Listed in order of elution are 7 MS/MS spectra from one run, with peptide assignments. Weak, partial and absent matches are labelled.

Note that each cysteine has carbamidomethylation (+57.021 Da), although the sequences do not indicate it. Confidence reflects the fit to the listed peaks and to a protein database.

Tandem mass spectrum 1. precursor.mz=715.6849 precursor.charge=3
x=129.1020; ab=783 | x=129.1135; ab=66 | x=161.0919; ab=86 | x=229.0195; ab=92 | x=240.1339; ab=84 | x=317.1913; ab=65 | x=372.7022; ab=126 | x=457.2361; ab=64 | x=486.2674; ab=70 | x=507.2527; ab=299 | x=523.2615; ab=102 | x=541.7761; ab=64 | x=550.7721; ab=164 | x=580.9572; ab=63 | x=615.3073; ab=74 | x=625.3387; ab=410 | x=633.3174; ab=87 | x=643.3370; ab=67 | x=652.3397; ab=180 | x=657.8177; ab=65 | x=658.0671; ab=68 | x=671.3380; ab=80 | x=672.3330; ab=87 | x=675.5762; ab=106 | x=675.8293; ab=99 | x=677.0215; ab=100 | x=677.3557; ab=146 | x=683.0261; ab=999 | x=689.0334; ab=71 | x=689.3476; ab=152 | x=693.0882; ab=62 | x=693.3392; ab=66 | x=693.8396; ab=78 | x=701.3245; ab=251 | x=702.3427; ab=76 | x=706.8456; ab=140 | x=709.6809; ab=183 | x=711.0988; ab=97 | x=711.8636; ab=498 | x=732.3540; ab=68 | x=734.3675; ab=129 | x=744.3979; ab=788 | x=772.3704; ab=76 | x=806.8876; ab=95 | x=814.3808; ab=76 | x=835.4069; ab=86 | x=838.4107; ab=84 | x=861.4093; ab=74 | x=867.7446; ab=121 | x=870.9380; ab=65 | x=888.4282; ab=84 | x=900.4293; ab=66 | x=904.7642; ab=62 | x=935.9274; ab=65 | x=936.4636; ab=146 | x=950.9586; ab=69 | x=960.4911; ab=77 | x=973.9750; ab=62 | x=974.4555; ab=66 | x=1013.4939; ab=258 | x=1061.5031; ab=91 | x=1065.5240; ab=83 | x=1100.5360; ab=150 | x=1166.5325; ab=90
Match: unknown

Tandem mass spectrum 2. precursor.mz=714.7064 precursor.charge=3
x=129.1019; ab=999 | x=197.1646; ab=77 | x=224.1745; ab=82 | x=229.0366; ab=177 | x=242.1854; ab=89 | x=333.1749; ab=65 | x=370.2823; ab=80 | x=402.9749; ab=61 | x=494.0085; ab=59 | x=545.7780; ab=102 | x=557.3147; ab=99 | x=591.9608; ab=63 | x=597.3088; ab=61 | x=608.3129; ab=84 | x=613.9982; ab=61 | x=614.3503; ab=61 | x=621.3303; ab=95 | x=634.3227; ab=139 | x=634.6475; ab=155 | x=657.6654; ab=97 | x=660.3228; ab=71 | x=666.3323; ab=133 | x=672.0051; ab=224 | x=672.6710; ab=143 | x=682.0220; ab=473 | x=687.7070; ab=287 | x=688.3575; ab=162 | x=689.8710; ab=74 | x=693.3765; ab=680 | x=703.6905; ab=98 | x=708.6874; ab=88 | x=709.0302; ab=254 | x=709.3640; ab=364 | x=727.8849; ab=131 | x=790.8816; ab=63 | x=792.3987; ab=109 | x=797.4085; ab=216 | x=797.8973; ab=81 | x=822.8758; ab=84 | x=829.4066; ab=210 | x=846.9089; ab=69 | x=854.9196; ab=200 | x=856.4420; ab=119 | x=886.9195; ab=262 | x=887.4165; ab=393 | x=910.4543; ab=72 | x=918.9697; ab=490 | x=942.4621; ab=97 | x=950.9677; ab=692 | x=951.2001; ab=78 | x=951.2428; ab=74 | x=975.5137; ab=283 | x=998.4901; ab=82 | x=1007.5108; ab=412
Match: KLKDSEAELQRRHEQM(+15.99)K
Match probability: 0.90
Close rivals: none found
Marked peaks: y1-H2O (129.1019), b2-H2O (224.1745), b2 (242.1854), b3 (370.2823), y9++ (621.3303), y16+++ (672.0051), precursor-CH4SO+++ (693.3765), precursor-NH3+++ (709.0302), precursor-NH3+++ 13C (709.3640), y13-CH4SO++ (797.4085), y13++ (829.4066), y14-CH4SO++ (854.9196), y14++ (886.9195), y14++ 13C (887.4165), y15-CH4SO++ (918.9697), y15-NH3++ (942.4621), y15++ (950.9677), y16-CH4SO++ (975.5137), y16++ (1007.5108)

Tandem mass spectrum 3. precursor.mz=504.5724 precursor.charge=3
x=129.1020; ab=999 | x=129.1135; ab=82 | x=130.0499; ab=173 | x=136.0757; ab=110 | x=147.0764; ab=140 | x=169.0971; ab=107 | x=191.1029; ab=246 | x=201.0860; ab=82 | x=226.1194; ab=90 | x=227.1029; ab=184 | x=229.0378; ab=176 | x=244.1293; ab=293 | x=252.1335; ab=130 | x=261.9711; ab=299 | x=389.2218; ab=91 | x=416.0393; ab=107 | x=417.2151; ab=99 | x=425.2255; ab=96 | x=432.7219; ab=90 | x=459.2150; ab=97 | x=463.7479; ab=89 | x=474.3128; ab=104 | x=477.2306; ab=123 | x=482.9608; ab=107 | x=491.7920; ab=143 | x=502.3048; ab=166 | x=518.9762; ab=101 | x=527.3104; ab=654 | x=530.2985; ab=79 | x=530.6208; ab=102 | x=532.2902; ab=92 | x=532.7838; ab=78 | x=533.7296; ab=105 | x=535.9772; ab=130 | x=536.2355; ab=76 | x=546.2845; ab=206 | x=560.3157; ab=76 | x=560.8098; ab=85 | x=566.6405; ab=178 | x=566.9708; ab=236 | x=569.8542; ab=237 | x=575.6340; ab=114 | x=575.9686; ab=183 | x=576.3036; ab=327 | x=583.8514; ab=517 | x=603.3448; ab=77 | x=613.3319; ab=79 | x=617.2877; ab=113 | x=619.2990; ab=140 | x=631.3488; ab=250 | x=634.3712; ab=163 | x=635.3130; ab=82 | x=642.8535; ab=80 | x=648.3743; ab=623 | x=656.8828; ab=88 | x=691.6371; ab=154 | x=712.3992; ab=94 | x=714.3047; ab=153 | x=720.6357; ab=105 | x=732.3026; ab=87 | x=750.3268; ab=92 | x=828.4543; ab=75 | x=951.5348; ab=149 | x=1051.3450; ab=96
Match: KLM(+15.99)IEMDGTENKS
Match probability: 0.90
Close rivals: none found
Marked peaks: b3 (389.2218), y4-H2O (459.2150), a4 (474.3128), y4 (477.2306), b4 (502.3048), b5-H2O (613.3319), y6-H2O (617.2877), b5 (631.3488), y7 (750.3268)

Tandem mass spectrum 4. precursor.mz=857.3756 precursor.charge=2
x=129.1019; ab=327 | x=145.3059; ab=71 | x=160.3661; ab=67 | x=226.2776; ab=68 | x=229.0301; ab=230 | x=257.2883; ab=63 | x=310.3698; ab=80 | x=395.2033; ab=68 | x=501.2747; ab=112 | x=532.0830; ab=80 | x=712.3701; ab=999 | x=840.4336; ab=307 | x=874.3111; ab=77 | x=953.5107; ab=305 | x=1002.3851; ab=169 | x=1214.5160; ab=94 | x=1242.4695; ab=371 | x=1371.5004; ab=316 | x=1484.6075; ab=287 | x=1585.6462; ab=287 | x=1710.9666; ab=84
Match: no confident match

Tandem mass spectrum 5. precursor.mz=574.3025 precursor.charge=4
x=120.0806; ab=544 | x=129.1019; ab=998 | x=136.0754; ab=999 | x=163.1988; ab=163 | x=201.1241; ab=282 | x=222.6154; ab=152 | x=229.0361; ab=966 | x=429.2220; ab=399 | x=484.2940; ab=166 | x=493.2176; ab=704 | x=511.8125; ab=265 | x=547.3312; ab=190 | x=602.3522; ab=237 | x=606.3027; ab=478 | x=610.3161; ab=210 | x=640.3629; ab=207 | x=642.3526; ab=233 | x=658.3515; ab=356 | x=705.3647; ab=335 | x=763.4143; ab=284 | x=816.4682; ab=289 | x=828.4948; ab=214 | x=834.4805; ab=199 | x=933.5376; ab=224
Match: KLTVSWLKDDEPLYIGNRM(+15.99)
Match probability: 0.90
Close rivals: none found
Marked peaks: Imm-Y (136.0754), y4-CH4SO (429.2220), y4 (493.2176), y5 (606.3027), b11++ (658.3515), y6-CH4SO (705.3647), b13++ (763.4143), b7 (828.4948)

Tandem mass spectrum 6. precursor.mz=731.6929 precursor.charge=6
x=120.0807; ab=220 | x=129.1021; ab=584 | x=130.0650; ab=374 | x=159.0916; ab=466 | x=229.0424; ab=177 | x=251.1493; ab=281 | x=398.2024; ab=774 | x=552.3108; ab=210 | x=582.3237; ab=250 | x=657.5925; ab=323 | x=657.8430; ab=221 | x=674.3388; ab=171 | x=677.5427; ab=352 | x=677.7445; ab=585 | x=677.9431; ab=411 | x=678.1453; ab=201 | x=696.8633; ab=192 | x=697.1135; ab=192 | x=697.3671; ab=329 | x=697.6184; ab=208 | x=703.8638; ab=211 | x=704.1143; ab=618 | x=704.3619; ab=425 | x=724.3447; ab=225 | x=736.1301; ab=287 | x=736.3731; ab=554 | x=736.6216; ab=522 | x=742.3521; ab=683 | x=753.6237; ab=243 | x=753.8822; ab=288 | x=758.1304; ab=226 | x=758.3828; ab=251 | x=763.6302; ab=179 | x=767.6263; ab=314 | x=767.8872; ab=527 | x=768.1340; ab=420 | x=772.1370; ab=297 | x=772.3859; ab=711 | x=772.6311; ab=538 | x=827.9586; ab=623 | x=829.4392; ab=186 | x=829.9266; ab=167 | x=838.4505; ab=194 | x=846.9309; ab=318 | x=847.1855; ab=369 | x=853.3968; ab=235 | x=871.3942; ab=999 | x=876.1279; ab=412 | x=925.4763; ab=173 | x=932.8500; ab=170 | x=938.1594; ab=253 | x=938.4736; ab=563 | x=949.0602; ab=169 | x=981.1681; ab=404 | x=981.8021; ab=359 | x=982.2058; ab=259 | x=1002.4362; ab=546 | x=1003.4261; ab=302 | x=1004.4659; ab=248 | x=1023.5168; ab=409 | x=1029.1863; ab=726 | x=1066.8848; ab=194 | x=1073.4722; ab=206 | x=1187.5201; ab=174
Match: KLQNQRGGRIFLQDIKKPDCDDWESGLNAMECALHLE
Match probability: 0.90
Close rivals: none found
Marked peaks: Imm-F (120.0807), Imm-W (159.0916), y3 (398.2024), b14+++ (552.3108), y5 (582.3237), y6-H2O (724.3447), y6 (742.3521), b14++ (827.9586), y7-H2O (853.3968), y7 (871.3942), b22+++ (876.1279), b23+++ (938.1594), b24+++ (981.1681), y8 (1002.4362), b26+++ (1029.1863), b27+++ (1066.8848), y9 (1073.4722), y10 (1187.5201)

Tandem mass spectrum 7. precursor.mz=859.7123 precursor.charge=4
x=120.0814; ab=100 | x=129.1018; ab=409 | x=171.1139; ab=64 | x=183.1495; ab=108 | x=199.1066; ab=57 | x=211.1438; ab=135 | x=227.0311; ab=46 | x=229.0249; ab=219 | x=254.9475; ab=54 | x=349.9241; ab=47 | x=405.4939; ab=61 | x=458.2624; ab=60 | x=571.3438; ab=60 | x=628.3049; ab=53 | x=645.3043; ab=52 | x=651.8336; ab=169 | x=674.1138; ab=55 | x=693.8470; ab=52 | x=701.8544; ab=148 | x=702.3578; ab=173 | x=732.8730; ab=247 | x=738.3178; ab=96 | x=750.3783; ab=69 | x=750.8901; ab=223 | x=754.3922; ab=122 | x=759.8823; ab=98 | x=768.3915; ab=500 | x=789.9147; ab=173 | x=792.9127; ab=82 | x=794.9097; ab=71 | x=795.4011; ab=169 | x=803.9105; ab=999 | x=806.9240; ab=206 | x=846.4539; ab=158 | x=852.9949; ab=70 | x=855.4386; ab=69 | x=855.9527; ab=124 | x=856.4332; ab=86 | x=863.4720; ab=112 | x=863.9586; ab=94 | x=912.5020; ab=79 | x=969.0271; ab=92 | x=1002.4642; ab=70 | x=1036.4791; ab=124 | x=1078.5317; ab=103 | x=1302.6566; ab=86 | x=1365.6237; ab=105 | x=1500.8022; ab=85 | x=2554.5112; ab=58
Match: KLTQDSRM(+15.99)ESPIPILPLPTPDAETEKLIRM
Match probability: 0.90
Close rivals: none found
Marked peaks: b11++ (645.3043), y11++ (651.8336), y12-NH3++ (693.8470), b12++ (701.8544), y12++ (702.3578), b13++ (750.3783), y13++ (750.8901), b14++ (806.9240), precursor-NH3++++ (855.4386), y15++ (855.9527), b15++ (863.4720), y16++ (912.5020), y17++ (969.0271), y11 (1302.6566), y13 (1500.8022)

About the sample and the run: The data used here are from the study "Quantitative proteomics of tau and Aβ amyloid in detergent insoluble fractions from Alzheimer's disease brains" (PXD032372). This one is from Homo sapiens. Conditions of this sample: material: frontal cortex; clinical group: Alzheimer's disease. Cleaved with Lys-N. For these measurements the instrument was Orbitrap Eclipse and fragmentation was done by HCD.